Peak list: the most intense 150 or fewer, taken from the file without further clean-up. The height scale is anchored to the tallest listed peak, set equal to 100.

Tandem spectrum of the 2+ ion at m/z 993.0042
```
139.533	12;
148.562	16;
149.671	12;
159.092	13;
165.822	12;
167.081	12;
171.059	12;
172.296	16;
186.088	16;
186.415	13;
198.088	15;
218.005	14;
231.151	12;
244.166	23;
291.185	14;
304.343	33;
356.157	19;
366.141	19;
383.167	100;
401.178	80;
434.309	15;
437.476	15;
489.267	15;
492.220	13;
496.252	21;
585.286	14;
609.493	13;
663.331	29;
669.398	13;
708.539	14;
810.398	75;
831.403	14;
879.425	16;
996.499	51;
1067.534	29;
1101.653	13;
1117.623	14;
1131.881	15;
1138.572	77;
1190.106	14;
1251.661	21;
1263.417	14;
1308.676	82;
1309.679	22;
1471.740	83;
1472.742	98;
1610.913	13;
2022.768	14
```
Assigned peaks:
mz,ion
489.267,y4
663.331,y6
810.398,y7
996.499,y9
1067.534,y10
1138.572,y11
1251.661,y12
1308.676,y13
1471.740,y14
186.088,b2
401.178,b4
383.167,b4-H2O
496.252,b5-H2O
1309.679,y13 13C
1472.742,y14 13C
Best match: ANNTIYGLAASVFSSNIDK [high]
Formula: C87H137N23O30
Theoretical neutral mass: 1983.9902 Da
Precursor error: +1.9 ppm
Explained intensity: 62%
Bonds covered: 11 of 18
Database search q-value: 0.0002
Precursor neutral mass: 1983.994 Da

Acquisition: The proteins underwent trypsin digestion. Mass spectrometer: Q Exactive.